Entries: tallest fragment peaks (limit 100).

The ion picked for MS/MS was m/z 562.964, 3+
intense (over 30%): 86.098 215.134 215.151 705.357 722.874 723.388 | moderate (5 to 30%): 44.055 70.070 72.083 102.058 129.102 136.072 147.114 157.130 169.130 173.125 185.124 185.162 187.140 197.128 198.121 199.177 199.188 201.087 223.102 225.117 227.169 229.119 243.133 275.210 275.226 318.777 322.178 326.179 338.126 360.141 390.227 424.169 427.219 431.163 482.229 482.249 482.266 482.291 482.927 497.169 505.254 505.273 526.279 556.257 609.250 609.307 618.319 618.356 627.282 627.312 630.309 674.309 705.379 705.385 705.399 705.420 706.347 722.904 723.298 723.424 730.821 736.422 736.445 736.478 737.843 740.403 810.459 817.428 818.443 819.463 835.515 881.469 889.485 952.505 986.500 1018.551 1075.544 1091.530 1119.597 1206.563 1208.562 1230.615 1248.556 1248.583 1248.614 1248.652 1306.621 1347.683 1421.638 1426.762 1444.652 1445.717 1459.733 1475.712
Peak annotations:
  147.114 y1
  275.210 y2
  390.227 y3
  505.254 y4
  618.356 y5
  705.379 y6
  818.443 y7
  889.485 y8
  1018.551 y9
  1119.597 y10
  1248.614 y11
  1347.683 y12
  722.874 y13²⁺
  482.249 y13³⁺
  243.133 b2
  129.102 y1-H2O
  1230.615 y11-H2O
  1426.762 y13-H2O
  225.117 b2-H2O
  322.178 b3-H2O
  102.058 a1
  215.134 a2
  360.141 internal ETE
  427.219 internal PVET
  556.257 internal PVETE
  72.083 imm V
  86.098 imm L/I
  723.388 y13²⁺ 13C
Likeliest peptide: ELPVETEAISIDDKK
ID confidence: firm, 99%
PTMs: none
Molecular formula: C73H123N17O28
Theoretical neutral mass: 1685.8723 Da
Matched intensity: 38%
Backbone bonds with an ion: 13 of 14
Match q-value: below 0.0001
Measured neutral mass: 1685.870 Da
Stretches of unproven order: E1-L2

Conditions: Sample details: organism: Lactobacillus reuteri; strain: ATCC 23272; material: cell pellet; time: 60 h growth; medium: MRS broth, anaerobic. Digestion enzyme: trypsin. The spectra were recorded on TripleTOF 5600.